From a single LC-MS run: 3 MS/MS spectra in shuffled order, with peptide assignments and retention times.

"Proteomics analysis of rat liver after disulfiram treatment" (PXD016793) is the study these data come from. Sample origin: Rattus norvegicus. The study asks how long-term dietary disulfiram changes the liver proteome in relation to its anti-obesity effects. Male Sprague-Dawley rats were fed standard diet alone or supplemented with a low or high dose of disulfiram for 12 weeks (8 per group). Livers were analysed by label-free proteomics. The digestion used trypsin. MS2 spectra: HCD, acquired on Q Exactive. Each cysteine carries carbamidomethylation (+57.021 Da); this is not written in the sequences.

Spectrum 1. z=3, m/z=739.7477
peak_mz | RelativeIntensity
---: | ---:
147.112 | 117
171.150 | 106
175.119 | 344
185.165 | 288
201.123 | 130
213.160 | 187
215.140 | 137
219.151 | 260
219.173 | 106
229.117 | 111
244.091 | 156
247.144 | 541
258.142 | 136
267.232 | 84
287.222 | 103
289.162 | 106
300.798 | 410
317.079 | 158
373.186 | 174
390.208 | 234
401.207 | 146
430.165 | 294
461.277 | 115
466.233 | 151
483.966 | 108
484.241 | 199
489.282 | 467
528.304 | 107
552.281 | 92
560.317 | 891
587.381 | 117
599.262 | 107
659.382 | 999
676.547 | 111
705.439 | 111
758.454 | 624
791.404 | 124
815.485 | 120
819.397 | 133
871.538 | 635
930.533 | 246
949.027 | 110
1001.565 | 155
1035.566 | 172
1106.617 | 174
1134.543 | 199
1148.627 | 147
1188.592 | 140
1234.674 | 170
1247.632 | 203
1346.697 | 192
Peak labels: y1 175.119 | y2 289.162 | y3 390.208 | y4 489.282 | y5 560.317 | y6 659.382 | y7 758.454 | y8 871.538 | b2 247.144 | b4 461.277 | b7 819.397 | b10 1134.543 | b11 1247.632 | b12 1346.697 | y3-17 373.186 | a2 219.151 | a7 791.404 | int LV-28 185.165 | int LS 201.123 | int LV 213.160 | int IT 215.140 | int DL 229.117
Peptide candidates: {"VFITN[+0.9840]GWLSDLVIVVAVTNR": 0.95}
Elution time: 136.9 minutes

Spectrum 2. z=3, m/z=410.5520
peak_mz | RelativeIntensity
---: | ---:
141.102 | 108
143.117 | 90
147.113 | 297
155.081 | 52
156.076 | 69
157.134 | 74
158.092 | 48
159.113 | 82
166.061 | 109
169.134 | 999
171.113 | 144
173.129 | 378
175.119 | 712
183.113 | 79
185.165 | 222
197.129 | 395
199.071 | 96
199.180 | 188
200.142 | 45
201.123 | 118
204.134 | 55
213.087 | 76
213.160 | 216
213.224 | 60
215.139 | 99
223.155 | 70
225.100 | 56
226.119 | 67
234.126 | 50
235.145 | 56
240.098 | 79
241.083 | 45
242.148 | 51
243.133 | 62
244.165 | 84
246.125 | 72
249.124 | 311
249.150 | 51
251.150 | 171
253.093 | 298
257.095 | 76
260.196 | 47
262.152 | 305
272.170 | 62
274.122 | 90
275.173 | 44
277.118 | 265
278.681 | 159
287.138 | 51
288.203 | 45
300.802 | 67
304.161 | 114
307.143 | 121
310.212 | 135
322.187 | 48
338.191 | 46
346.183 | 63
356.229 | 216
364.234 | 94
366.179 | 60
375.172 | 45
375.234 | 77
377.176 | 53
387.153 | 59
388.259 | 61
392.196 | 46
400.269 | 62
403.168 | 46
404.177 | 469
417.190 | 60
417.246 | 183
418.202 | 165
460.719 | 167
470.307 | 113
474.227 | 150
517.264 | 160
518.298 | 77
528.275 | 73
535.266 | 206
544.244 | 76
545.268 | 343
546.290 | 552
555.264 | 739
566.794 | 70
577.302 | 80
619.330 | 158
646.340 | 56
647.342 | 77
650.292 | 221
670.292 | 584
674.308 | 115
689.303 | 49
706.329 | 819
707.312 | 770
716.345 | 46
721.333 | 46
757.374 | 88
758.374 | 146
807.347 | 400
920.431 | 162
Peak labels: y1 175.119 | y2 304.161 | y3 418.202 | y4 555.264 | y5 670.292 | y6 807.347 | y6(2+) 404.177 | y7 920.431 | y7(2+) 460.719 | y8(2+) 517.264 | y9(2+) 566.794 | b2 197.129 | b3 310.212 | b6(2+) 338.191 | y1-17 158.092 | y2-17 287.138 | a2 169.134 | int LLH 364.234 | int LHD 366.179
Peptide candidates: {"PVLLHDHNER": 0.99}
Elution time: 36.9 minutes

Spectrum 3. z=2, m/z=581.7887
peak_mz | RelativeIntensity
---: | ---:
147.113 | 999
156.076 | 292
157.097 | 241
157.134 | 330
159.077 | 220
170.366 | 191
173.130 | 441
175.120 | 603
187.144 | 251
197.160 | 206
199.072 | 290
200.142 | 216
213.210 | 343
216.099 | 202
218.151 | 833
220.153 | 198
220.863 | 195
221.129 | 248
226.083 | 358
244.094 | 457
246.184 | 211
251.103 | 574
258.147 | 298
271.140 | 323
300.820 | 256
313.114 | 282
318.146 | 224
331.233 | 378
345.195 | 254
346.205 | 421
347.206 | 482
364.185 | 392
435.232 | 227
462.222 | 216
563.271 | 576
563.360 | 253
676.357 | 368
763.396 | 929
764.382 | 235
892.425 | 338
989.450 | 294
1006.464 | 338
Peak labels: y1 175.120 | y3 347.206 | y4 462.222 | y5 563.271 | y6 676.357 | y7 763.396 | y8 892.425 | y9 1006.464 | b2 157.097 | b3 271.140 | y9-17 989.450
Peptide candidates: {"GVNESLTDTAR": 0.99}
Elution time: 46.7 minutes